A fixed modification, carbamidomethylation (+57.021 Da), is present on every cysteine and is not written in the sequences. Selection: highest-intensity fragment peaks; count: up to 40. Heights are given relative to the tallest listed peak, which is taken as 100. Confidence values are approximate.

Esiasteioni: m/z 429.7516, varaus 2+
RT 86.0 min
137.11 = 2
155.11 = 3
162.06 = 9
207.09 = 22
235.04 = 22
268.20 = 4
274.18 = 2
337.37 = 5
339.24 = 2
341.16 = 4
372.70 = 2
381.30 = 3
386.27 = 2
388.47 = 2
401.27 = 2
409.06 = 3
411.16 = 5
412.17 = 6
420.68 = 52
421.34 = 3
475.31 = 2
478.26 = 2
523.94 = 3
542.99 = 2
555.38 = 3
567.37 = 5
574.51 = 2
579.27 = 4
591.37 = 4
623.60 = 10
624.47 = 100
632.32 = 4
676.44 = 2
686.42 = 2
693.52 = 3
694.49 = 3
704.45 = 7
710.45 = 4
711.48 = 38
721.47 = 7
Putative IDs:
1. FSGWLLK[Label:13C(6)15N(2)]	almost certain
Modifications: a heavy SILAC label on K7
Chemical formula: C37[13C]6H63N7[15N]2O9
Theoretical neutral mass: 857.4891 Da
Protein match: tRNA uridine(34) hydroxylase (trhO, A6QKH7)
Observed mass: 857.489 Da
Peaks accounted for:
155.11 → y_1+
268.20 → y_2+
381.30 → y_3+
567.37 → y_4+
624.47 → y_5+
711.48 → y_6+
235.04 → b_2+
478.26 → b_4+
591.37 → b_5+
704.45 → b_6+
137.11 → y_1-H2O+
693.52 → y_6-H2O+
274.18 → b_3-H2O+
686.42 → b_6-H2O+
207.09 → a_2+
676.44 → a_6+
420.68 → parent-H2O++

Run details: In terms of species, the sample is from Staphylococcus aureus subsp. aureus str. Newman. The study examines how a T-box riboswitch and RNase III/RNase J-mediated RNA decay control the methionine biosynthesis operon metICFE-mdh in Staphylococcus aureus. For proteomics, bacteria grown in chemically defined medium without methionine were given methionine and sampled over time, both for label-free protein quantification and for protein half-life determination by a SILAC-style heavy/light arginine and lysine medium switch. The digestion used trypsin. Which fragmentation method? CID. Fragment masses are of low resolution, good to about 0.5 m/z.